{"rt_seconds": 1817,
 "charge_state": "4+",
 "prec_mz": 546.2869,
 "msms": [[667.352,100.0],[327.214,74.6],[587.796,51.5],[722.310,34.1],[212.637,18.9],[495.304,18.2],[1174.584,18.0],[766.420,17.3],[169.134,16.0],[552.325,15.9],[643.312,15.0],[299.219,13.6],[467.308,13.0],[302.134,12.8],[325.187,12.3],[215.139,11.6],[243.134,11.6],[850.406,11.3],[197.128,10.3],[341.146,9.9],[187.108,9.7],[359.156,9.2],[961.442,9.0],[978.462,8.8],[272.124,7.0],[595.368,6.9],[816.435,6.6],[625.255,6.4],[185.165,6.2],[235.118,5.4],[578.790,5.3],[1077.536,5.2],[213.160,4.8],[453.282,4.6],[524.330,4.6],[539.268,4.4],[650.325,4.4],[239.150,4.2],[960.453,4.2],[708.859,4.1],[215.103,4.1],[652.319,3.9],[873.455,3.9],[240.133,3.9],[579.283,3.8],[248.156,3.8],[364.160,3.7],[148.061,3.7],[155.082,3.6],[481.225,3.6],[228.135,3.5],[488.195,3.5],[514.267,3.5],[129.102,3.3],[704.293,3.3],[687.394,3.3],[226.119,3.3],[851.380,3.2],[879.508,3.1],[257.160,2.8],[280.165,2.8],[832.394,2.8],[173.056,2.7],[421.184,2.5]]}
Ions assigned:
* 148.061 = y1
* 302.134 = y3
* 359.156 = y4
* 488.195 = y5
* 625.255 = y6
* 722.310 = y7
* 850.406 = y8
* 978.462 = y9
* 1077.536 = y10
* 539.268 = y10++
* 1174.584 = y11
* 587.796 = y11++
* 652.319 = y12++
* 708.859 = y13++
* 327.214 = b3
* 212.637 = b4++
* 495.304 = b5
* 248.156 = b5++
* 552.325 = b6
* 667.352 = b7
* 766.420 = b8
* 879.508 = b9
* 341.146 = y4-H2O
* 704.293 = y7-H2O
* 832.394 = y8-H2O
* 960.453 = y9-H2O
* 961.442 = y9-NH3
* 481.225 = y9-NH3++
* 578.790 = y11-H2O++
* 579.283 = y11-NH3++
* 643.312 = y12-H2O++
* 239.150 = b5-H2O++
* 650.325 = b7-NH3
* 299.219 = a3
* 467.308 = a5
* 524.330 = a6
* 155.082 = int GP
* 169.134 = int PV-CO
* 173.056 = int GD
* 185.165 = int VL-CO
* 187.108 = int DV-CO
* 197.128 = int PV
* 213.160 = int VL
* 215.103 = int DV
* 215.139 = int LE-CO
* 226.119 = int PAG
* 228.135 = int VQ
* 235.118 = int PH
* 243.134 = int LE
* 257.160 = int QK
* 272.124 = int GDV
* 325.187 = int PVQ
* 364.160 = int PHE
* 421.184 = int PHEG
* 453.282 = int PVQK
* 687.394 = int PVQKPH
Ranked matches:
1. RGLPAGDVLEPVQKPHEGPGE, 0.99
Mods: none | Monoisotopic mass: 2181.1178 Da | Bond coverage: 17 of 20 | Observed mass: 2181.118 Da | Residues whose order the peaks leave open: R1-L3, P19-G20

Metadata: Dissociation method: HCD. Sample: chemically synthesised peptides.